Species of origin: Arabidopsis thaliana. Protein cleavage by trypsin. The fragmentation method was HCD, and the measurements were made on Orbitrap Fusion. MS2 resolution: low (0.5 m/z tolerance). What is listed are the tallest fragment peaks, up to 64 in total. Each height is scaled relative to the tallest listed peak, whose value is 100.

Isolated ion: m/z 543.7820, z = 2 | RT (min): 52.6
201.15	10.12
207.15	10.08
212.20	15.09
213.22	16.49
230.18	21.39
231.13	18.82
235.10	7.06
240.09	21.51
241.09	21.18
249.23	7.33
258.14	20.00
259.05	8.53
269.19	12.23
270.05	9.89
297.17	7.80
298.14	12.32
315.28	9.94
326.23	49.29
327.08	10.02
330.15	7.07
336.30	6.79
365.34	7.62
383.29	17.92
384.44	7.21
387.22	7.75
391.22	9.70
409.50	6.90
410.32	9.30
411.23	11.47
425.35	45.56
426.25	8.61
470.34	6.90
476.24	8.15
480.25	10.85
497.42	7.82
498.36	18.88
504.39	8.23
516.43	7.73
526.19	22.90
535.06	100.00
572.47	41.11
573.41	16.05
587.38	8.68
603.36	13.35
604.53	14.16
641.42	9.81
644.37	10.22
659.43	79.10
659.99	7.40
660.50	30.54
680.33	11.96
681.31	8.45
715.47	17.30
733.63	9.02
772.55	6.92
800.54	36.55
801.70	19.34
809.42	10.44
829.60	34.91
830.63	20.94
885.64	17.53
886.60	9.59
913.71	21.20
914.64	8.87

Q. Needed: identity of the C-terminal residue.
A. H (histidine).

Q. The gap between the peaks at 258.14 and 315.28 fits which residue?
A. Observed 57.14, residue mass 57.02, matched to glycine (G).

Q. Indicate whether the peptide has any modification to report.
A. No, none.

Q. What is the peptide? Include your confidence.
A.
* QEGLSFVGLH (99%)

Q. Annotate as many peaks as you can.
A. 269.19: y(2), 326.23: y(3), 425.35: y(4), 572.47: y(5), 659.43: y(6), 772.55: y(7), 829.60: y(8), 258.14: b(2), 315.28: b(3), 641.42: y(6)-H2O, 240.09: b(2)-H2O, 297.17: b(3)-H2O, 298.14: b(3)-NH3, 410.32: b(4)-H2O, 411.23: b(4)-NH3, 497.42: b(5)-H2O, 498.36: b(5)-NH3, 644.37: b(6)-H2O, 800.54: b(8)-H2O, 230.18: a(2), 535.06: precursor-H2O^2, 426.25: y(4) 13C, 573.41: y(5) 13C, 801.70: b(8)-H2O 13C, 830.63: y(8) 13C

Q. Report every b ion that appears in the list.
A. b2 and b3.

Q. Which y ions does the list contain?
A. y2, y3, y4, y5, y6, y7 and y8.

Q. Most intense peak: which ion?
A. The peak at m/z 535.06 belongs to precursor-H2O^2, i.e. the whole peptide after loss of water.

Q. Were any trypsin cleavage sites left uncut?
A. The peptide contains none.